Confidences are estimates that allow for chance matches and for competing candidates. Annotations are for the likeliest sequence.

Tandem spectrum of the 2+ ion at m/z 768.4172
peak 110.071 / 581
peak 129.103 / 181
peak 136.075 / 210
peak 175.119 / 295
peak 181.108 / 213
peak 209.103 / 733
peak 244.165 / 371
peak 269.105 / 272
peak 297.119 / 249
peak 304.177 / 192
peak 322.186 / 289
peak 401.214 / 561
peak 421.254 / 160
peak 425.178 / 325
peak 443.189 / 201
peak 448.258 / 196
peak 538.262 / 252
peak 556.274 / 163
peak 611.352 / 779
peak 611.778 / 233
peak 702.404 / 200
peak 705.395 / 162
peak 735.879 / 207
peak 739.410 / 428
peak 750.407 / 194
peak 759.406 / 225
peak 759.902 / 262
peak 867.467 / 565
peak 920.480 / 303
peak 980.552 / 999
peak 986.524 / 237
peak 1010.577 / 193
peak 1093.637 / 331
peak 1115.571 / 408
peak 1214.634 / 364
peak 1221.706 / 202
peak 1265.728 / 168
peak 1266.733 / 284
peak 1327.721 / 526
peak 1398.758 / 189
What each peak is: 110.071 imm H, 175.119 y1, 181.108 a2, 209.103 b2, 304.177 b3-H2O, 322.186 b3, 421.254 b4, 759.406 precursor-H2O²⁺, 759.902 precursor-NH3²⁺, 920.480 b9, 986.524 y9, 1115.571 y10, 1214.634 y11, 1327.721 y12, 1398.758 y13
Possible sequences:
1) HALVEADIAIQAER 98%
Calculated mass: 1534.8104 Da
Backbone bonds with an ion: 7 of 13
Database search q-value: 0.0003
Residues whose order the peaks leave open: A6-A9, I10-E13
Likely also present: EGQQILQQPLPER, charge 2, m/z 768.41; its peaks: 401.214 y3, 443.189 b4, 556.274 b5, 611.352 y5, 739.410 y6, 867.467 y7, 980.552 y8, 1093.637 y9

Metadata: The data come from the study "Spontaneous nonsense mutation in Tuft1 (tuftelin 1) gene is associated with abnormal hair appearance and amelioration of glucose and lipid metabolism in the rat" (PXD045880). The biological material was derived from Rattus norvegicus. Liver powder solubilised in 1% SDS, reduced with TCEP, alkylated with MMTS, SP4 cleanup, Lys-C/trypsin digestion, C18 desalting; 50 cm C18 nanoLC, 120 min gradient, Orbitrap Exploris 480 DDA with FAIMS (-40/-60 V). Conditions of this sample: strain: BXH6 recombinant inbred; material: liver; genotype: Tuft1 nonsense mutant. Proteins were proteolysed with trypsin. The measurements used Orbitrap Exploris 480 as the mass spectrometer and HCD for fragmentation.